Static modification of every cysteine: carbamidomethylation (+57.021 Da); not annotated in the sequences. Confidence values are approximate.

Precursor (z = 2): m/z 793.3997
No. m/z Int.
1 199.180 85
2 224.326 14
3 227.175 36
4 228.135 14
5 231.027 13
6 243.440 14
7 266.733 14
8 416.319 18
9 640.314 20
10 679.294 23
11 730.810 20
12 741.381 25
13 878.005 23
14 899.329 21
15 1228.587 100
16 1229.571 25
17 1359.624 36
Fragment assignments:
ion	m/z
y6	741.381
y11	1228.587
y12 +M	1359.624
b2 +IL	227.175
a2	199.180
Peptide candidates:
- ILMGSDDIDQHTLK, about even
Precursor neutral mass: 1584.785 Da

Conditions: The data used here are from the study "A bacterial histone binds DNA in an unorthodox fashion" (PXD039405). Sample details: organism: Bdellovibrio bacteriovorus; material: cells; extract: whole cell extract; method: Q Exactive, HCD, 120 min gradient. Proteolytic enzyme: trypsin. The technique used to fragment the peptides was HCD.